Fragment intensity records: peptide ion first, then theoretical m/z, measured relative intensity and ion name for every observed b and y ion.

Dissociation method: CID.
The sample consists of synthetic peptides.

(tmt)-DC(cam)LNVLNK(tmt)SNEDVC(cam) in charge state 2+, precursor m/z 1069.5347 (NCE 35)
345.197: 2 <b1>
505.228: 2 <b2>
618.312: 2 <b3>
708.408: 6 <b8++>
732.355: 8 <b4>
751.924: 3 <b9++>
760.882: 1 <y11++>
808.945: 8 <b10++>
831.423: 7 <b5>
873.466: 14 <b11++>
930.980: 100 <b12++>
944.507: 6 <b6>
980.514: 32 <b13++>
1058.550: 2 <b7>
1080.519: 2 <y7>
1194.562: 5 <y8>
1307.646: 6 <y9>
1406.715: 2 <y10>
1415.808: 2 <b8>
1520.758: 2 <y11>
1793.872: 3 <y13>

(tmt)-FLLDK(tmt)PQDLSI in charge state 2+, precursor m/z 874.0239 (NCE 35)
377.239: 5 <b1>
490.323: 7 <b2>
538.349: 6 <b5++>
586.876: 2 <b6++>
603.407: 5 <b3>
629.366: 1 <y9++>
650.905: 5 <b7++>
672.356: 5 <y6>
708.419: 100 <b8++>
718.434: 41 <b4>
764.961: 12 <b9++>
808.477: 11 <b10++>
1029.614: 29 <y7>
1075.692: 6 <b5>
1144.641: 5 <y8>
1257.725: 5 <y9>
1370.809: 2 <y10>

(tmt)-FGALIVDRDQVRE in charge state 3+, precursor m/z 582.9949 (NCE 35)
304.162: 5 <y2>
377.239: 7 <b1>
401.712: 92 <y6++>
403.230: 10 <y3>
434.260: 4 <b2>
459.225: 5 <y7++>
505.297: 30 <b3>
508.760: 4 <y8++>
531.289: 62 <y4>
551.335: 14 <b8++>
565.302: 2 <y9++>
608.848: 100 <b9++>
618.381: 80 <b4>
621.844: 5 <y10++>
646.315: 20 <y5>
657.362: 3 <y11++>
672.877: 59 <b10++>
685.873: 26 <y12++>
722.411: 52 <b11++>
731.465: 75 <b5>
802.417: 5 <y6>
830.534: 11 <b6>
945.561: 54 <b7>

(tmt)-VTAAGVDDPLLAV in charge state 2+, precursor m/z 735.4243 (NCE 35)
512.344: 20 <y5>
572.361: 20 <b4>
627.371: 40 <y6>
629.382: 20 <b5>
843.477: 20 <b7>
958.504: 80 <b8>
969.525: 20 <y10>
1168.641: 100 <b10>

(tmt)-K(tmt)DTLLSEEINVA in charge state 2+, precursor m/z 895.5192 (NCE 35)
558.855: 2 <b6++>
623.376: 6 <b7++>
687.898: 22 <b8++>
702.455: 6 <b2>
744.440: 31 <b9++>
801.461: 100 <b10++>
803.503: 5 <b3>
850.995: 56 <b11++>
916.587: 2 <b4>
1029.671: 5 <b5>
1245.745: 1 <b7>
1374.788: 2 <b8>
1487.872: 2 <b9>

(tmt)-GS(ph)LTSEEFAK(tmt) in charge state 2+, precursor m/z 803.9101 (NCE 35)
376.276: 1 <y1>
594.381: 3 <y3>
723.424: 3 <y4>
755.354: 100 <b5>
852.466: 1 <y5>
939.498: 3 <y6>
1013.439: 1 <b7>
1040.546: 3 <y7>
1153.630: 4 <y8>

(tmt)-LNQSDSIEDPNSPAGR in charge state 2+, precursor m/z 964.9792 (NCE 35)
343.254: 1 <b1>
400.230: 2 <y4>
457.297: 2 <b2>
487.262: 1 <y5>
585.356: 2 <b3>
672.388: 1 <b4>
698.358: 100 <y7>
787.415: 21 <b5>
813.385: 4 <y8>
874.447: 3 <b6>
942.428: 2 <y9>
987.531: 3 <b7>
1116.573: 7 <b8>
1142.544: 13 <y11>
1231.600: 76 <b9>
1257.571: 1 <y12>
1344.603: 2 <y13>
1442.696: 1 <b11>
1529.728: 1 <b12>
1586.704: 3 <y15>

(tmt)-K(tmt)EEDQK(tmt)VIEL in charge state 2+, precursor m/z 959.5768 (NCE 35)
587.428: 16 <b1>
716.471: 17 <b2>
723.432: 50 <b6++>
772.966: 79 <b7++>
829.508: 76 <b8++>
830.555: 51 <y5>
845.513: 26 <b3>
894.030: 100 <b9++>
960.540: 24 <b4>
1073.640: 10 <y7>
1088.599: 6 <b5>
1202.683: 8 <y8>
1331.726: 9 <y9>

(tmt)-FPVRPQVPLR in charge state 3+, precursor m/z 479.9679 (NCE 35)
175.119: 22 <y1>
288.203: 2 <y2>
355.221: 11 <y6++>
365.234: 31 <b4++>
377.239: 25 <b1>
385.256: 13 <y3>
413.760: 3 <b5++>
433.272: 1 <y7++>
484.324: 5 <y4>
527.324: 33 <b7++>
531.333: 21 <y9++>
573.360: 11 <b3>
575.850: 28 <b8++>
612.383: 3 <y5>
632.392: 100 <b9++>
709.436: 37 <y6>
729.461: 1 <b4>
1053.641: 1 <b7>

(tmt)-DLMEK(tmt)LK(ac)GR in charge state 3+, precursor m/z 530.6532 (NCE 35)
175.119: 3 <y1>
232.140: 2 <y2>
345.197: 18 <b1>
402.246: 3 <y3>
436.798: 28 <y5++>
458.281: 7 <b2>
501.319: 5 <y6++>
515.330: 6 <y4>
538.315: 21 <b5++>
566.839: 5 <y7++>
589.322: 6 <b3>
594.857: 28 <b6++>
623.381: 55 <y8++>
679.910: 39 <b7++>
708.420: 31 <b8++>
718.364: 100 <b4>

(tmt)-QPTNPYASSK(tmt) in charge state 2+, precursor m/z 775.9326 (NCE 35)
358.229: 46 <b1>
376.276: 6 <y1>
441.250: 1 <y6++>
463.308: 8 <y2>
498.272: 1 <y7++>
550.340: 17 <y3>
556.329: 4 <b3>
597.322: 7 <y9++>
621.377: 13 <y4>
670.372: 28 <b4>
784.440: 3 <y5>
881.493: 46 <y6>
930.488: 5 <b6>
995.536: 6 <y7>
1001.525: 9 <b7>
1088.557: 3 <b8>
1096.584: 2 <y8>
1175.589: 5 <b9>
1193.636: 100 <y9>

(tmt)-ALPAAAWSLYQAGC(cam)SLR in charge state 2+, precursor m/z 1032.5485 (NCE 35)
301.207: 12 <b1>
375.235: 6 <y3>
414.291: 59 <b2>
477.727: 2 <y8++>
534.269: 1 <y9++>
535.266: 2 <y4>
582.381: 18 <b4>
592.287: 9 <y5>
653.418: 19 <b5>
663.324: 12 <y6>
706.343: 3 <y12++>
724.456: 30 <b6>
741.862: 6 <y13++>
777.380: 5 <y14++>
791.383: 17 <y7>
825.906: 7 <y15++>
882.448: 10 <y16++>
910.535: 24 <b7>
954.446: 49 <y8>
997.567: 17 <b8>
1067.530: 9 <y9>
1110.651: 14 <b9>
1154.562: 32 <y10>
1273.714: 8 <b10>
1340.642: 38 <y11>
1401.773: 11 <b11>
1411.679: 23 <y12>
1472.810: 2 <b12>
1482.716: 9 <y13>
1553.753: 3 <y14>
1650.806: 100 <y15>
1689.862: 7 <b14>
1763.890: 15 <y16>
1776.894: 1 <b15>
1889.978: 5 <b16>